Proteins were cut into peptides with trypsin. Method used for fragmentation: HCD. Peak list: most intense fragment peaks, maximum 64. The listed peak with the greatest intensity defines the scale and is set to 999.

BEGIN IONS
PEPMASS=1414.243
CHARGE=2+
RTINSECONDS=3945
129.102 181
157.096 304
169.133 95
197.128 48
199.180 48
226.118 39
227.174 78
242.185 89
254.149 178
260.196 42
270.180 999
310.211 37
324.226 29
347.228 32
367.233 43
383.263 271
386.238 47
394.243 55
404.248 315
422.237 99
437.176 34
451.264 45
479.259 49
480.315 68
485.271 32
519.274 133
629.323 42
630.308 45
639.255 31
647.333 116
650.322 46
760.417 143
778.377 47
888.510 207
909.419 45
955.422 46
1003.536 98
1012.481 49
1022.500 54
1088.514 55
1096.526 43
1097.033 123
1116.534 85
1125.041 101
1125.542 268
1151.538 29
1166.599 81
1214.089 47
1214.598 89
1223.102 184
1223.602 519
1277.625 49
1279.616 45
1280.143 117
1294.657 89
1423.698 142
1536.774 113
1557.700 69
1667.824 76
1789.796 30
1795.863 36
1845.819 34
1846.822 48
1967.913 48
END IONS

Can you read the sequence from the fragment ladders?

The precursor ion at m/z 1414.243 carries charge 2+, so its neutral mass is 2826.471 Da.

y ladder (C-terminus first), start = water + proton (19.018):
y2 260.196: +241.178 = a mass that would fit K + L/I
y3 347.228: +87.032 = S
y4 404.248: +57.020 = G
y5 519.274: +115.026 = D
y6 647.333: +128.059 = Q
y7 760.417: +113.084 = L/I
y8 888.510: +128.093 = K
y9 1003.536: +115.026 = D
y10 1166.599: +163.063 = Y
y11 1294.657: +128.058 = Q
y12 1423.698: +129.041 = E
y13 1536.774: +113.076 = L/I
y14 1667.824: +131.050 = M
Between the last y ion and the whole peptide (MH+): 1159.65 = a gap of unknown composition

b ions read from the N-terminal end; the starting point is a proton (1.007):
b ion 157.096: +156.089 = a mass that would fit R, or G + V
b ion 270.180: +113.084 = L/I
b ion 383.263: +113.083 = L/I
b ion 480.315: +97.052 = P

Across the two ladders, b 480.315 to the complement of y 1667.824: 680.35 = a gap of unknown composition

The steps fix [gap 156.089]LLP[gap 680.35]MLEQYDKLQDGS[gap 241.178], where a mass stands for residues that they leave open. Read L as L or I.

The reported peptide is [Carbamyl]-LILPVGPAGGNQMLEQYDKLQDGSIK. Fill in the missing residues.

Gap 156.089 -> [Carbamyl]-L (156.090)
Gap 680.35 -> VGPAGGNQ (680.324)
Gap 241.178 -> IK (241.179)
Whole peptide: calculated 2826.459 Da, measured 2826.471.

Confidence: 0.99
Peaks accounted for:
260.20 → y2
347.23 → y3
404.25 → y4
519.27 → y5
647.33 → y6
760.42 → y7
888.51 → y8
1003.54 → y9
1166.60 → y10
1294.66 → y11
1423.70 → y12
1536.77 → y13
1667.82 → y14
1012.48 → y18^2
1096.53 → y20^2
1125.04 → y21^2
1223.10 → y23^2
157.10 → b1
270.18 → b2
383.26 → b3
480.32 → b4
386.24 → y4-H2O
629.32 → y6-H2O
630.31 → y6-NH3
1277.63 → y11-NH3
1116.53 → y21-NH3^2
1214.09 → y23-H2O^2
1214.60 → y23-NH3^2
129.10 → a1
242.19 → a2
169.13 → int PV-CO
197.13 → int PV
199.18 → int IL-CO
226.12 → int GPA
227.17 → int IL
254.15 → int PVG
310.21 → int LPV
324.23 → int ILP
367.23 → int LPVG
422.24 → int PVGPA
479.26 → int PVGPAG
485.27 → int DKLQ
1223.60 → y23^2 isotope